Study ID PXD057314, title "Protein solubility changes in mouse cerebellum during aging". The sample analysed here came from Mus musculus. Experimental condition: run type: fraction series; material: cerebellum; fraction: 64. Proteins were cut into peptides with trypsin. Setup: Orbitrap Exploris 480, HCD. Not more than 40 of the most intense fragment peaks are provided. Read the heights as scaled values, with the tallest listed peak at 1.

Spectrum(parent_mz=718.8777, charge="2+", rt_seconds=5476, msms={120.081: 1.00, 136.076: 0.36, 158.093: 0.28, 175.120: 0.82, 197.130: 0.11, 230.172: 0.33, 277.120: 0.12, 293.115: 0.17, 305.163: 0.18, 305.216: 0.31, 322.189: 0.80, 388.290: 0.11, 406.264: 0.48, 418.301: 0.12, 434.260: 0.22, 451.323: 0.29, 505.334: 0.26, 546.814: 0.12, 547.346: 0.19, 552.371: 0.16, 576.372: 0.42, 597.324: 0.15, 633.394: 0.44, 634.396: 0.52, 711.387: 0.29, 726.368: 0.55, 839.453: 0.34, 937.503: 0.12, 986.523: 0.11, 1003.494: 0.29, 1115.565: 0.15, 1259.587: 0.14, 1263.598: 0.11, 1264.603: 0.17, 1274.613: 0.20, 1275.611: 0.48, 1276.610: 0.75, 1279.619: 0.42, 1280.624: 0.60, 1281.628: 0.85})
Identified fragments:
imm F	120.081
imm Y	136.076
y1-NH3	158.093
y1	175.120
internal FE	277.120
internal YE	293.115
y2-NH3	305.163
intact tag	305.216
y2	322.189
a1	406.264
b1	434.260
b2	597.324
y5	711.387
b3	726.368
b4	839.453
b5	986.523
y7	1003.494
b6	1115.565
Candidate sequences:
1) [TMTpro]-EYELFEFR (prob. 0.99)
Mods: a TMTpro tag on the N-terminus
Chemical formula: C62[13C]7H98N12[15N]2O19
Calculated monoisotopic mass: 1435.7308 Da
Backbone bonds with an ion: 7 of 7
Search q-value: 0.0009
Species: Mus musculus
Observed mass: 1435.741 Da
Order not fixed by the main ion series: none